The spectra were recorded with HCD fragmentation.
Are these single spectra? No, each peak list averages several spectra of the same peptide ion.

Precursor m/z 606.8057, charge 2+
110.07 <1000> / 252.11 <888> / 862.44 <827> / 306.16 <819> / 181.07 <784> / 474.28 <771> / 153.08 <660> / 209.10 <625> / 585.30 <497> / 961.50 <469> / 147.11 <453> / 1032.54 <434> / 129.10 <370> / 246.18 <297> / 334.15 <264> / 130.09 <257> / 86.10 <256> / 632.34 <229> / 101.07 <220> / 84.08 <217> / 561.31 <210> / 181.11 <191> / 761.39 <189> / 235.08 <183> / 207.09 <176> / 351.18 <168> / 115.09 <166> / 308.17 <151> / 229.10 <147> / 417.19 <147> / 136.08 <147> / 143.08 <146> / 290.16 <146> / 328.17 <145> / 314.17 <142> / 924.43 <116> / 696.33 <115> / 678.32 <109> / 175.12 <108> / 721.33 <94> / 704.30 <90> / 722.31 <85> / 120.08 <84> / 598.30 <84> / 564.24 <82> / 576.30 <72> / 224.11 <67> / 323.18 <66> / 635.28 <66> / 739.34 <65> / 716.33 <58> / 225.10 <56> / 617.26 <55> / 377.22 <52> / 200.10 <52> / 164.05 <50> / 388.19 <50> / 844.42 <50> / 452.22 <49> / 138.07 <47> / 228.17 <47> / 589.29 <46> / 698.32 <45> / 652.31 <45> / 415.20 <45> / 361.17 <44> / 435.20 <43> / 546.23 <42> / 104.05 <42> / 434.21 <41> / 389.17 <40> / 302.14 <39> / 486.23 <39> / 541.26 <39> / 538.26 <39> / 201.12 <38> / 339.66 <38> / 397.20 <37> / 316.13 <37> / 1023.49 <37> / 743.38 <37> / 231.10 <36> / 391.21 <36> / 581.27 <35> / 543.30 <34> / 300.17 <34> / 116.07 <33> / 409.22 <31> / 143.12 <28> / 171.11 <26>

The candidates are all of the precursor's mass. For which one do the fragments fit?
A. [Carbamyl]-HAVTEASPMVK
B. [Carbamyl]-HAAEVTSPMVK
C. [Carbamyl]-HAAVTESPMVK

The peptide is [Carbamyl]-HAVTEASPMVK (A). Matching the b and y ions to the spectrum gives 17 for A, 11 for B and 11 for C.

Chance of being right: 0.99
Assigned peaks:
- imm. K-NH3, 84.08
- imm. M, 104.05
- imm. H, 110.07
- y1-H2O, 129.10
- y1-NH3, 130.09
- AV-CO internal, 143.12
- y1, 147.11
- a1, 153.08
- AV internal, 171.11
- b1, 181.07
- VT internal, 201.12
- a2, 224.11
- y2-H2O, 228.17
- PM internal, 229.10
- TE internal, 231.10
- y2, 246.18
- b2, 252.11
- TEA internal, 302.14
- SPM internal, 316.13
- a3, 323.18
- PMV internal, 328.17
- b3, 351.18
- b7-H2O++, 361.17
- y3, 377.22
- TEAS internal, 389.17
- SPMV internal, 415.20
- b4-H2O, 434.21
- b4, 452.22
- y4, 474.28
- y5-H2O, 543.30
- y5, 561.31
- b5, 581.27
- precursor-NH3++, 598.30
- y6, 632.34
- b6, 652.31
- b7-H2O, 721.33
- b7, 739.34
- y7-H2O, 743.38
- y7, 761.39
- y8-H2O, 844.42
- y8, 862.44
- y9, 961.50
- y10, 1032.54